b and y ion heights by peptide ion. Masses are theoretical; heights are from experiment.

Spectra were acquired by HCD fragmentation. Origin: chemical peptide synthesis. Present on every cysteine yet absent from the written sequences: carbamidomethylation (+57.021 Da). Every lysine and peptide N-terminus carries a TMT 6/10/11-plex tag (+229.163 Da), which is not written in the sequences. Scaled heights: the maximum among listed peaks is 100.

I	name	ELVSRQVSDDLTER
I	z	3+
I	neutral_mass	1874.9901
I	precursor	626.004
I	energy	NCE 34
| m/z (Th) | RA % | label |
| ---: | ---: | ---: |
| 175.119 | 76 | y1 |
| 203.108 | 1 | y3^2+ |
| 304.162 | 4 | y2 |
| 359.213 | 15 | b1 |
| 405.209 | 6 | y3 |
| 407.753 | 38 | b5^2+ |
| 471.782 | 7 | b6^2+ |
| 472.297 | 18 | b2 |
| 518.293 | 58 | y4 |
| 521.316 | 6 | b7^2+ |
| 564.832 | 5 | b8^2+ |
| 571.365 | 24 | b3 |
| 609.807 | 2 | y10^2+ |
| 622.346 | 65 | b9^2+ |
| 633.320 | 36 | y5 |
| 653.323 | 3 | y11^2+ |
| 658.397 | 7 | b4 |
| 679.859 | 100 | b10^2+ |
| 736.401 | 13 | b11^2+ |
| 748.347 | 6 | y6 |
| 759.400 | 9 | y13^2+ |
| 786.925 | 11 | b12^2+ |
| 835.379 | 18 | y7 |
| 851.446 | 21 | b13^2+ |
| 934.448 | 6 | y8 |
| 1062.506 | 5 | y9 |
$$$$

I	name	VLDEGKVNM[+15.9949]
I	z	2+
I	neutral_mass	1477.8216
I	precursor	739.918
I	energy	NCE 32
| m/z (Th) | RA % | label |
| ---: | ---: | ---: |
| 329.239 | 55 | b1 |
| 442.323 | 25 | b2 |
| 550.839 | 43 | b6^2+ |
| 557.350 | 100 | b3 |
| 600.374 | 42 | b7^2+ |
| 657.395 | 87 | b8^2+ |
| 686.392 | 29 | b4 |
| 743.414 | 8 | b5 |
| 793.444 | 11 | y5 |
| 922.487 | 22 | y6 |
| 1037.513 | 13 | y7 |
| 1150.598 | 23 | y8 |
$$$$

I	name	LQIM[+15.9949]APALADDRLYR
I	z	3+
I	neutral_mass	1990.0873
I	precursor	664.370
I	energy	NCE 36
| m/z (Th) | RA % | label |
| ---: | ---: | ---: |
| 175.119 | 39 | y1 |
| 304.187 | 61 | y4^2+ |
| 338.182 | 7 | y2 |
| 343.254 | 30 | b1 |
| 361.701 | 100 | y5^2+ |
| 419.214 | 5 | y6^2+ |
| 451.266 | 13 | y3 |
| 454.733 | 3 | y7^2+ |
| 471.313 | 54 | b2 |
| 511.275 | 3 | y8^2+ |
| 546.793 | 1 | y9^2+ |
| 584.397 | 41 | b3 |
| 595.320 | 26 | y10^2+ |
| 607.367 | 13 | y4 |
| 630.838 | 11 | y11^2+ |
| 722.394 | 6 | y5 |
| 731.432 | 9 | b4 |
| 760.898 | 1 | y13^2+ |
| 770.921 | 2 | b12^2+ |
| 802.469 | 10 | b5 |
| 837.421 | 2 | y6 |
| 908.458 | 3 | y7 |
| 908.995 | 2 | b14^2+ |
| 970.559 | 2 | b7 |
| 1189.632 | 2 | y10 |
$$$$

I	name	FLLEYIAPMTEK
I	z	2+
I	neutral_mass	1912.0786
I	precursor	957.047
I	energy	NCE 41
| m/z (Th) | RA % | label |
| ---: | ---: | ---: |
| 376.276 | 44 | y1 |
| 377.239 | 91 | b1 |
| 490.323 | 81 | b2 |
| 505.318 | 15 | y2 |
| 603.407 | 48 | b3 |
| 606.366 | 24 | y3 |
| 732.449 | 100 | b4 |
| 737.406 | 6 | y4 |
| 834.459 | 55 | y5 |
| 895.513 | 47 | b5 |
| 905.496 | 23 | y6 |
| 1008.597 | 12 | b6 |
| 1018.580 | 4 | y7 |
| 1079.634 | 8 | b7 |
| 1181.644 | 3 | y8 |
$$$$